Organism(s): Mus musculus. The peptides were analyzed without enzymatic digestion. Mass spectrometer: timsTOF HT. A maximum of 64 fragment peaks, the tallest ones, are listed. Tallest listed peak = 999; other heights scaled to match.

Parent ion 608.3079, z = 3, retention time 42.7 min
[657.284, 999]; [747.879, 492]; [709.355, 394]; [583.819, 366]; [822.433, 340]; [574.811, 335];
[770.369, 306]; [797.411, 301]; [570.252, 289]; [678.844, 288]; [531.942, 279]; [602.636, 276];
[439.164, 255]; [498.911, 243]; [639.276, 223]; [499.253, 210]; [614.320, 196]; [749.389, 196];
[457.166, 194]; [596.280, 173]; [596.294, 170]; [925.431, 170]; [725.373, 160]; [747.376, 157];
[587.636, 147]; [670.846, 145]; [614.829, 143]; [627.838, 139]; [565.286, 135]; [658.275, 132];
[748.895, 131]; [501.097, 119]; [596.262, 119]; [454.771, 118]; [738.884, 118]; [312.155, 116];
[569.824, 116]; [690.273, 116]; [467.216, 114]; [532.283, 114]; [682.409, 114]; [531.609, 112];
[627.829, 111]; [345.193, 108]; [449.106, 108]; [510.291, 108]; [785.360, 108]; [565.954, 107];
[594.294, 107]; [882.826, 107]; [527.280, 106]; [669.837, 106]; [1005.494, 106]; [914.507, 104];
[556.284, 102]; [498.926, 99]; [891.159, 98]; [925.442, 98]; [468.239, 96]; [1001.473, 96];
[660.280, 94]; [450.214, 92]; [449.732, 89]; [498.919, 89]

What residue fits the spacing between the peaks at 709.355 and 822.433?
The residue matching the gap of 113.078 is leucine or isoleucine (L/I), residue mass 113.084.

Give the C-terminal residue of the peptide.
That is histidine (H).

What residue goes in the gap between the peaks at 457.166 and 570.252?
The distance between the peaks is 113.086, which fits the residue mass of leucine or isoleucine (L/I), 113.084.

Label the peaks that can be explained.
457.166 = y4 | 570.252 = y5 | 657.284 = y6 | 770.369 = y7 | 449.732 = y8²⁺ | 1001.473 = y9 | 614.320 = y11²⁺ | 678.844 = y12²⁺ | 747.376 = y13²⁺ | 531.609 = y14³⁺ | 467.216 = b4 | 596.262 = b5 | 709.355 = b6 | 822.433 = b7 | 925.442 = b8 | 527.280 = b9²⁺ | 583.819 = b10²⁺ | 439.164 = y4-H2O | 639.276 = y6-H2O | 669.837 = y12-H2O²⁺ | 312.155 = b3-H2O | 574.811 = b10-H2O²⁺ | 602.636 = precursor-NH3³⁺ | 345.193 = internal LCK

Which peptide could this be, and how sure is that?
* (ac)-STVHEILCKLSLEGDH	0.99